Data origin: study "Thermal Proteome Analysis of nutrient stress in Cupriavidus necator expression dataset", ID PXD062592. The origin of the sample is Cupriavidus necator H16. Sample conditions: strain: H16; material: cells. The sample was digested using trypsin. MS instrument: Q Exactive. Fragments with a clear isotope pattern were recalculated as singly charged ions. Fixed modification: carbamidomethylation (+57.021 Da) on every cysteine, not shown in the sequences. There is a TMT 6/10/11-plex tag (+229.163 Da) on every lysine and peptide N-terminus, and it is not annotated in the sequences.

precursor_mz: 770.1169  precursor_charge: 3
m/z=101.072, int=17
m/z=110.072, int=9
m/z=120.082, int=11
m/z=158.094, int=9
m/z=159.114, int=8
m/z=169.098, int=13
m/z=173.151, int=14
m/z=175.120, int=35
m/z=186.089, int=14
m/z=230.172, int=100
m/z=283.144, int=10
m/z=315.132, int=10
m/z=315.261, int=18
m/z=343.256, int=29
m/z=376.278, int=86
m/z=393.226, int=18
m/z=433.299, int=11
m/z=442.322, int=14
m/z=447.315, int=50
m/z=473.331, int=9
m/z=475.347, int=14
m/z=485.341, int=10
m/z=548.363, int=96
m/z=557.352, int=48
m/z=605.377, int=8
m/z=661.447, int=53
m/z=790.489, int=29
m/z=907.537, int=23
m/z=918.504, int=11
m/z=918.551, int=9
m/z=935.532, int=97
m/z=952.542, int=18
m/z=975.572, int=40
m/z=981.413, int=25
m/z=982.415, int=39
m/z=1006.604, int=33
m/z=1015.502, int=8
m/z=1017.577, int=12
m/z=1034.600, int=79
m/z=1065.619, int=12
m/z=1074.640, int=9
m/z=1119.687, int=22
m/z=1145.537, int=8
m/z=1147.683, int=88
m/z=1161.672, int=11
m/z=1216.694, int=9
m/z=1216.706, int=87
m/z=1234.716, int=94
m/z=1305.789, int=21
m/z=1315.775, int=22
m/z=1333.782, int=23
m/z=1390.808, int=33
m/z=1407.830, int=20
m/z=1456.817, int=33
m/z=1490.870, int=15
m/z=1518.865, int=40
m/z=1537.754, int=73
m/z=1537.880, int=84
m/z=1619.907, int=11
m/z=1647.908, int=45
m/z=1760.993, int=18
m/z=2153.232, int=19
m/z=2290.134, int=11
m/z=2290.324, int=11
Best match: VRHPSEVLSVGQEITAK
How sure: firm
Also possible: none
Chemical formula: C96[13C]8H176N26[15N]2O30
Monoisotopic mass: 2307.3316 Da
Error: -1.2 ppm
Backbone bonds with an ion: 12 of 16
From protein: 30S ribosomal protein S1 (rpsA, Q0KDH6)
Order taken from the database: V1-R2, H3-E6
Peak identities: cleaved tag 230.172, b6+ 935.532, y3+ 548.363, b9+ 1234.716, b8+ 1147.683, b9-H2O+ 1216.706, y1+ 376.278, b7+ 1034.600, y4+ 661.447, y2+ 447.315, b13+ 1647.908, y7+ 975.572, b12+ 1518.865, b11+ 1390.808, a7+ 1006.604, y5+ 790.489, a6+ 907.537, b10+ 1333.782, a8+ 1119.687, b10-H2O+ 1315.775, a10+ 1305.789, b14+ 1760.993, Imm-Q 101.072, a12+ 1490.870, internal-GQ 186.089, b7-NH3+ 1017.577, b6-NH3+ 918.504, a13+ 1619.907, y9+ 1161.672, internal-GQE 315.132, b2+ 485.341, internal-GQ-CO 158.094, y8+ 1074.640, y6+ 918.551, Imm-H 110.072, b3-NH3+ 605.377